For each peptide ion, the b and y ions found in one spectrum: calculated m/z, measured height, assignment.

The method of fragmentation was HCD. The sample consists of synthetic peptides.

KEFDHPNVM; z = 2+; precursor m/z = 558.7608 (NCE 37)
150.058 [29] (y1), 249.127 [13] (y2), 329.153 [7] (b5++), 377.680 [8] (b6++), 405.213 [10] (b3), 434.701 [49] (b7++), 460.222 [37] (y4), 520.240 [11] (b4), 657.299 [100] (b5), 712.308 [15] (y6),
859.377 [9] (y7), 868.395 [21] (b7), 988.419 [8] (y8)

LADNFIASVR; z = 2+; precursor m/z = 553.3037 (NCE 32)
175.119 [28] (y1), 185.128 [38] (b2), 274.187 [6] (y2), 300.155 [13] (b3), 361.219 [22] (y3), 414.198 [5] (b4), 432.257 [69] (y4), 545.341 [80] (y5), 561.267 [10] (b5), 692.409 [36] (y6),
806.452 [39] (y7), 921.479 [100] (y8), 931.488 [1] (b9), 992.516 [44] (y9)

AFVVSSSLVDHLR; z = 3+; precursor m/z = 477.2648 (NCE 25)
175.119 [3] (y1), 213.135 [1] (y3++), 219.113 [54] (b2), 288.203 [3] (y2), 318.181 [17] (b3), 320.182 [2] (y5++), 376.724 [2] (y6++), 417.250 [2] (b4), 420.240 [6] (y7++), 425.262 [7] (y3),
463.756 [17] (y8++), 504.282 [1] (b5), 507.272 [82] (y9++), 540.289 [14] (y4), 556.807 [98] (y10++), 606.341 [100] (y11++), 639.357 [18] (y5), 679.875 [5] (y12++), 752.441 [6] (y6), 839.473 [9] (y7),
926.505 [9] (y8), 1013.537 [27] (y9), 1112.606 [1] (y10)

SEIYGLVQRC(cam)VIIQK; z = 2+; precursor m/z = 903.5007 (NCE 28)
147.113 [48] (y1), 217.082 [71] (b2), 275.171 [86] (y2), 330.166 [54] (b3), 388.255 [100] (y3), 493.229 [10] (b4), 501.340 [39] (y4), 603.800 [36] (b10++), 653.335 [40] (b11++), 657.390 [11] (y11++),
709.877 [32] (b12++), 738.921 [51] (y12++), 795.463 [64] (y13++), 830.448 [11] (b14++), 916.540 [16] (y7), 1044.598 [33] (y8), 1143.667 [33] (y9), 1305.662 [76] (b11), 1313.772 [40] (y11), 1418.746 [99] (b12),
1531.830 [89] (b13)

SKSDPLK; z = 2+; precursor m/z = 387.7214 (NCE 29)
147.113 [40] (y1), 209.600 [1] (b4++), 216.134 [23] (b2), 258.127 [1] (b5++), 260.197 [12] (y2), 303.166 [3] (b3), 344.205 [6] (y6++), 357.250 [100] (y3), 418.193 [38] (b4), 472.277 [4] (y4),
515.246 [7] (b5), 559.309 [62] (y5), 628.330 [5] (b6), 687.404 [3] (y6)

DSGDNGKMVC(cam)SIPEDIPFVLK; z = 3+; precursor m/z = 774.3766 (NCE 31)
147.113 [8] (y1), 203.066 [6] (b2), 260.197 [7] (y2), 359.265 [2] (y3), 375.115 [3] (b4), 403.161 [2] (b8++), 452.695 [5] (b9++), 489.158 [3] (b5), 529.300 [73] (y9++), 532.710 [4] (b10++),
546.179 [1] (b6), 576.226 [3] (b11++), 603.386 [42] (y5), 674.274 [4] (b7), 716.471 [13] (y6), 805.315 [15] (b8), 831.497 [16] (y7), 904.383 [13] (b9), 960.540 [10] (y8), 1057.593 [100] (y9),
1064.414 [3] (b10), 1151.446 [13] (b11), 1170.677 [1] (y10), 1257.709 [2] (y11), 1264.530 [7] (b12)

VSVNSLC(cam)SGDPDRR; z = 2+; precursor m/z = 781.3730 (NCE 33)
175.119 [45] (y1), 187.108 [10] (b2), 286.176 [1] (b3), 331.220 [70] (y2), 400.219 [4] (b4), 446.247 [1] (y3), 481.709 [2] (y8++), 487.251 [5] (b5), 538.251 [4] (y9++), 543.300 [100] (y4),
581.767 [4] (y10++), 600.335 [5] (b6), 638.789 [6] (y11++), 658.327 [1] (y5), 688.323 [6] (y12++), 715.348 [2] (y6), 731.839 [8] (y13++), 760.366 [6] (b7), 802.380 [3] (y7), 847.398 [1] (b8),
962.411 [4] (y8), 1019.446 [20] (b10), 1075.495 [2] (y9), 1162.527 [2] (y10), 1231.526 [4] (b12), 1276.570 [2] (y11), 1387.627 [4] (b13)

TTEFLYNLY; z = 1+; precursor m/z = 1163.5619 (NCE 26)
203.103 [5] (b2), 295.165 [11] (y2), 332.145 [17] (b3), 409.208 [8] (y3), 479.214 [47] (b4), 572.271 [17] (y4), 592.298 [53] (b5), 685.356 [8] (y5), 755.361 [37] (b6), 832.424 [8] (y6),
869.404 [44] (b7), 982.488 [100] (b8)

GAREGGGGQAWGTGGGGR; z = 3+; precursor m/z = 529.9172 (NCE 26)
129.066 [1] (b2), 175.119 [1] (y1), 252.630 [4] (y6++), 281.141 [1] (y7++), 285.167 [2] (b3), 289.162 [1] (y3), 321.651 [1] (b8++), 346.183 [7] (y4), 374.180 [11] (y8++), 385.681 [23] (b9++),
403.205 [27] (y5), 409.699 [3] (y9++), 414.210 [1] (b4), 421.199 [19] (b10++), 471.231 [1] (b5), 504.252 [22] (y6), 514.239 [17] (b11++), 528.253 [2] (b6), 542.750 [9] (b12++), 561.274 [100] (y7),
585.274 [4] (b7), 593.273 [3] (b13++), 642.295 [7] (b8), 730.343 [5] (y16++), 747.353 [35] (y8), 770.354 [26] (b9), 818.390 [13] (y9), 841.391 [62] (b10), 1027.470 [3] (b11), 1084.492 [2] (b12)

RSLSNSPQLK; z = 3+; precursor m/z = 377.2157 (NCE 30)
147.113 [37] (y1), 243.158 [28] (y4++), 244.140 [40] (b2), 260.197 [37] (y2), 357.224 [84] (b3), 388.255 [13] (y3), 444.257 [51] (b4), 485.308 [87] (y4), 558.299 [100] (b5), 572.340 [18] (y5),
645.331 [7] (b6), 686.383 [3] (y6)

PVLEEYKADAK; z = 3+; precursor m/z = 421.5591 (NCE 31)
147.113 [28] (y1), 197.128 [47] (b2), 218.150 [100] (y2), 266.658 [4] (y5++), 310.213 [13] (b3), 333.177 [7] (y3), 348.190 [16] (y6++), 404.214 [38] (y4), 412.711 [4] (y7++), 430.232 [1] (b7++),
439.255 [13] (b4), 465.750 [1] (b8++), 477.232 [14] (y8++), 523.264 [17] (b9++), 532.309 [17] (y5), 533.774 [48] (y9++), 558.782 [1] (b10++), 568.298 [15] (b5), 583.309 [19] (y10++), 695.372 [15] (y6),
731.361 [4] (b6), 824.415 [23] (y7), 930.493 [1] (b8), 953.457 [25] (y8), 1066.542 [3] (y9)